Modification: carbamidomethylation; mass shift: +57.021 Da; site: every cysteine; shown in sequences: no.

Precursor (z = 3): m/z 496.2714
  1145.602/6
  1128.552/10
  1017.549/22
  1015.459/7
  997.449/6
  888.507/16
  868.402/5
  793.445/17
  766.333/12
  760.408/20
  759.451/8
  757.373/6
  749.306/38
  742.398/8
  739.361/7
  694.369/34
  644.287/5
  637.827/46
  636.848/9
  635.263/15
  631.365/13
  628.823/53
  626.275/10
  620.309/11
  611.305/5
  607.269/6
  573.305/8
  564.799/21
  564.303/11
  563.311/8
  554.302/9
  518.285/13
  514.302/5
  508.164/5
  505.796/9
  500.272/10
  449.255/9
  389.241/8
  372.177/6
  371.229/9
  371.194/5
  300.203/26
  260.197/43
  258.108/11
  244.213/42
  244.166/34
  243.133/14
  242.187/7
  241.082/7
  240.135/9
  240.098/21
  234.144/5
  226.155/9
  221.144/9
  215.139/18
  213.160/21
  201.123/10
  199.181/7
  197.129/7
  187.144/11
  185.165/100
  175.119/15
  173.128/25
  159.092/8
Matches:
* VIEQEKEIEELK: 99%
PTMs: none | Molecular formula: C65H111N15O24 | Bond coverage: 10 of 11 | From protein: Rho GTPase activating protein, putative (EHI_035940, C4M7G0) | Stretches of unproven order: L11-K12
Annotation: a2 185.165, b2 213.160, int. IE-CO 215.139, int. EQ-H2O 240.098, y2-H2O 242.187, int. IE 243.133, int. EQ 258.108, y2 260.197, int. IEQ 371.194, y3-H2O 371.229, int. EIE 372.177, y3 389.241, y4-H2O 500.272, y4 518.285, y9-H2O^2+ 564.303, y9^2+ 573.305, y10-H2O^2+ 628.823, y5 631.365, y10^2+ 637.827, y11^2+ 694.369, y6-H2O 742.398, y6 760.408, y7 888.507, y8 1017.549, y9 1145.602

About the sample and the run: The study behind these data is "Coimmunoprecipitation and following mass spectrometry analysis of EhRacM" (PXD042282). The sample under study is from Entamoeba histolytica HM-1:IMSS. Conditions of this sample: strain: HM-1:IMSS; material: trophozoites; genotype: HA-EhRacM overexpression; treatment: DSP crosslinking; medium: BIS medium; extract: anti-HA co-immunoprecipitation eluate. Cleaved with trypsin. Instrument | Orbitrap Fusion Lumos.